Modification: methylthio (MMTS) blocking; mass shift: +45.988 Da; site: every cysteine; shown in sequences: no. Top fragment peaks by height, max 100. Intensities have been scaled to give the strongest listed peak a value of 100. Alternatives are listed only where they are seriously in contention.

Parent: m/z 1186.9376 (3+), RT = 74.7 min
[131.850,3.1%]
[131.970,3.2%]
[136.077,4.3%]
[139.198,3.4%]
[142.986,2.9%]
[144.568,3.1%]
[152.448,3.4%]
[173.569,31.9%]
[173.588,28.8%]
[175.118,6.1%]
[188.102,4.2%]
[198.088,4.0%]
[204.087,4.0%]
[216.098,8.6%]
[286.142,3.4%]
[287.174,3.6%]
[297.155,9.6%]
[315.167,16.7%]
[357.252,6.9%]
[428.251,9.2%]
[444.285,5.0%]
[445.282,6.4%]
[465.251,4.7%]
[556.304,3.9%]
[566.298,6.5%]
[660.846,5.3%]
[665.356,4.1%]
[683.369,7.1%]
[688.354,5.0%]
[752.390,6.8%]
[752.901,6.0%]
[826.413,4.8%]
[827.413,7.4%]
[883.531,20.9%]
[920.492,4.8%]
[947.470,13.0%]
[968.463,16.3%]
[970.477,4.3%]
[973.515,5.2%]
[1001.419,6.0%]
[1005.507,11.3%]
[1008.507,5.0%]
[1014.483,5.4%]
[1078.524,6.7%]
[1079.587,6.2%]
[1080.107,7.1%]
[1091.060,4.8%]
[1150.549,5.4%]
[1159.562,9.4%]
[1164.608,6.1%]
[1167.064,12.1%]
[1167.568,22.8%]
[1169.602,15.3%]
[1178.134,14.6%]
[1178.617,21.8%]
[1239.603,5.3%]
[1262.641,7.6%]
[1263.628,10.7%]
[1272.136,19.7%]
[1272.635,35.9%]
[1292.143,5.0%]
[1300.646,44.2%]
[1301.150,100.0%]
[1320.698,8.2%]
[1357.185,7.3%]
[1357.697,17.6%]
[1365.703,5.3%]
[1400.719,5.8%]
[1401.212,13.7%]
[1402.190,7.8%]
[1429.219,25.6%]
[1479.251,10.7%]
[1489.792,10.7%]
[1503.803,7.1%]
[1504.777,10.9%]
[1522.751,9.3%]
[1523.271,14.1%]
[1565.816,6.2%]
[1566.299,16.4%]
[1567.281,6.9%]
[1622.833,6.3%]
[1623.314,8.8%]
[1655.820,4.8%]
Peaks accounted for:
1301.150	y24^2+
1272.635	y23^2+
173.588	y3-NH3^2+
1167.568	y21^2+
1357.697	y25^2+
315.167	b3
1566.299	y30^2+
1401.212	y26^2+
947.470	y17^2+
1504.777	b29^2+
1479.251	y28^2+
1263.628	y23-H2O^2+
297.155	b3-H2O
1522.751	y14
428.251	b4
216.098	b2
1320.698	y12
827.413	b9-H2O
683.369	b7-H2O
1622.833	y31^2+
1164.608	y11
175.118	y1
660.846	y12^2+
1292.143	y24-H2O^2+
826.413	y15^2+
188.102	a2
198.088	b2-H2O
287.174	a3
ID: NTVLSSVGSIGPLPN[Deamidated]LDLEESDRPNSTITTSSTR
Assignment confidence: moderate
Alternative assignments: NTVLSSVGSIGPLPNLDLEESDRPNSTITTSSTR with an M+1 precursor (very weak)
Either deamidation, or the instrument picked a heavier isotope.
Observed mass: 3557.791 Da

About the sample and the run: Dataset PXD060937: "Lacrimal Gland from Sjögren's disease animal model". Origin (species): Mus musculus. The sample: material: lacrimal gland; strain: NOR/LtJ (NOD-derived); health: Sjögren's disease model (dry eye); time: 38 weeks of age; extract: urea lysate, S-Trap tryptic digest. Protein digestion was performed with trypsin. Fragment spectra were generated by HCD and measured on Orbitrap Fusion ETD.